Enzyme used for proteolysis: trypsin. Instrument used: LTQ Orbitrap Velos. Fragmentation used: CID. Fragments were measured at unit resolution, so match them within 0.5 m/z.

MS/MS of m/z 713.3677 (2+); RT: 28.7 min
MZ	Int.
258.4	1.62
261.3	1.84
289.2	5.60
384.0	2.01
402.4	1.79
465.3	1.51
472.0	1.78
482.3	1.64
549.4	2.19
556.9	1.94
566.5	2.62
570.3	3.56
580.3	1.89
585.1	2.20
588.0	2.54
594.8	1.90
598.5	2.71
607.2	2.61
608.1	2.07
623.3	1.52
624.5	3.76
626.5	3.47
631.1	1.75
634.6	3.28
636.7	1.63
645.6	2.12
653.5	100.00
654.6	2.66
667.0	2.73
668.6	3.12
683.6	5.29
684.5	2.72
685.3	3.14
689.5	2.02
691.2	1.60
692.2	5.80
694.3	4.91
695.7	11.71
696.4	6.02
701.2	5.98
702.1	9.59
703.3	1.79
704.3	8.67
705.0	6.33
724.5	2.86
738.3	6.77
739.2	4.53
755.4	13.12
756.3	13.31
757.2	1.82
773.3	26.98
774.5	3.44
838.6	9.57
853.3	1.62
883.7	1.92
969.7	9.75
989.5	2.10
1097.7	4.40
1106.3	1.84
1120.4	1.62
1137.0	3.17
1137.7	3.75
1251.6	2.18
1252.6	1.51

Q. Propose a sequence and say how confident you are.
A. ASVAQMNAPPGLNR
Match confidence: near certain, 99%

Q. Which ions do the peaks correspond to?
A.
289.2,y2
402.4,y3
549.4,y10²⁺
570.3,b6-H2O
585.1,y11²⁺
634.6,y12²⁺
653.5,y6
654.6,y6 isotope
704.3,precursor-H2O²⁺
724.5,y7
755.4,b8-H2O
756.3,b8-NH3
757.2,b8-NH3 isotope
773.3,b8
774.5,b8 isotope
838.6,y8
969.7,y9
1097.7,y10
1137.7,b12
1251.6,b13
1252.6,b13 isotope

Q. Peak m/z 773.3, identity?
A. mz=773.3; ion=b8; description=the first 8 residues (ASVAQMNA), charge 1+

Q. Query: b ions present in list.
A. b8, b12 and b13.

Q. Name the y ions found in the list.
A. y2, y3, y6, y7, y8, y9, y10, y11 and y12.